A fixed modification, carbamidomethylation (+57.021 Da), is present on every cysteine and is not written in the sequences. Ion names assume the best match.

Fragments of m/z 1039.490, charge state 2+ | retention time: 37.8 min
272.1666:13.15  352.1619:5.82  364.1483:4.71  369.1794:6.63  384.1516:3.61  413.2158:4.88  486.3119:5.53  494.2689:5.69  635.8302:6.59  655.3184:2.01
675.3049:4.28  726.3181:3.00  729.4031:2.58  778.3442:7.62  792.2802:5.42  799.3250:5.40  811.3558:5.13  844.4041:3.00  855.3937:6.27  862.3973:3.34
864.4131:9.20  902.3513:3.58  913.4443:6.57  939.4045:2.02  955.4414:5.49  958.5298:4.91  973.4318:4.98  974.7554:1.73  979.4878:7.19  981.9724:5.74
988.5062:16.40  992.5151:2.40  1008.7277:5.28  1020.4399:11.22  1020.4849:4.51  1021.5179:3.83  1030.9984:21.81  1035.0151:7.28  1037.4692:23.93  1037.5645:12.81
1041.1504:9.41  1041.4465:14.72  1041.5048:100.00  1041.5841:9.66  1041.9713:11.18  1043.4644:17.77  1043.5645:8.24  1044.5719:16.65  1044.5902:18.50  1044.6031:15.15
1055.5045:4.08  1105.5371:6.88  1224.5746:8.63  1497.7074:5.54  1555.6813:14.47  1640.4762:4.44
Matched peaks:
mz,ion
272.1666,y2
855.3937,y7
1105.5371,y9
1497.7074,y12
913.4443,y15^2+
981.9724,y16^2+
352.1619,b3
973.4318,b8
726.3181,b6-H2O
Best hit: DHVQTYTQHIGDFTYPR
Reliability: very likely
PTMs: none; Chemical formula: C93H132N26O29; Explained intensity: 11%; Cleavages seen: 7 of 16; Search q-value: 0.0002; Measured neutral mass: 2076.965 Da

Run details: Source species: Arabidopsis thaliana. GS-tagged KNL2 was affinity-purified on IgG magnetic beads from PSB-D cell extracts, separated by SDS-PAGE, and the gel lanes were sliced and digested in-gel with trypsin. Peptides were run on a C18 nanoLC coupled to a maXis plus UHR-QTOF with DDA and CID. Sample conditions: extract: IgG bead affinity purification, in-gel tryptic digest. The proteins had been digested by trypsin. Measurements were performed with maXis as the instrument.